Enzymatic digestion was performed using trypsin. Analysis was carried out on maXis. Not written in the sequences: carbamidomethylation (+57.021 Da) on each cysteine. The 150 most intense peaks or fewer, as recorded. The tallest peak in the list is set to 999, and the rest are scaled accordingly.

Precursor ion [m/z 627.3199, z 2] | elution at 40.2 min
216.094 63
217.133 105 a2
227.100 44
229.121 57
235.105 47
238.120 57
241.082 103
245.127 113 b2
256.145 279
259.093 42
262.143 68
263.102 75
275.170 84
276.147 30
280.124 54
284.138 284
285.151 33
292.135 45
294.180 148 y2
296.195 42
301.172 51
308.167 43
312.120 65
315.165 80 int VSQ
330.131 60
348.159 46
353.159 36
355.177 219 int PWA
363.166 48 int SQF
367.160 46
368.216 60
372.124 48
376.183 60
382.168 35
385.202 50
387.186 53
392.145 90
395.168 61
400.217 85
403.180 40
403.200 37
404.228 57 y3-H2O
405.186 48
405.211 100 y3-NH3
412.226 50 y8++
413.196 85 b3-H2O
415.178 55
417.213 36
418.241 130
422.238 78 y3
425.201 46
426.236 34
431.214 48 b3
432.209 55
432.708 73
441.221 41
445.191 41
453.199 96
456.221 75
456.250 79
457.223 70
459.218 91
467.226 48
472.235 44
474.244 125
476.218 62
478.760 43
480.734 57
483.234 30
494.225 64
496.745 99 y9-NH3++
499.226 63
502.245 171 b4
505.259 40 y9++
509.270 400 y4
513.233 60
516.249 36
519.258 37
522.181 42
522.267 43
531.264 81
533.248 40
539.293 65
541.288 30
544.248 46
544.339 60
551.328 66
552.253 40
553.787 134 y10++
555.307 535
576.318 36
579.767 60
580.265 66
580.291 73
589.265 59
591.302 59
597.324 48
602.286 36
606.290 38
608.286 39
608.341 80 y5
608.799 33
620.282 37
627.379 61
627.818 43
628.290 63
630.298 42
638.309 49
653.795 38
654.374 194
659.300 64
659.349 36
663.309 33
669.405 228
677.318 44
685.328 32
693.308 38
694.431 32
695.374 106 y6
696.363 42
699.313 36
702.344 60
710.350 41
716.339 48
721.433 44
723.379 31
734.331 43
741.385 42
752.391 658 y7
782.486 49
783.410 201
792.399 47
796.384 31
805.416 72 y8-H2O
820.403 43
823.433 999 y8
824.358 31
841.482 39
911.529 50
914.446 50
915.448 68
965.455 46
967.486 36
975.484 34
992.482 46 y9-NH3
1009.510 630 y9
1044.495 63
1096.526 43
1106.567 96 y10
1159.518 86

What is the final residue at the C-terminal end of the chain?
Residue: lysine (K).

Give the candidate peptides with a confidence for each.
1) FPWAGSVSQFK	0.99
Looks chimeric with: EAEEIFDEMEVHGVSR [z=3] - b3 330.131, y4 418.241, y7 783.410, y8 914.446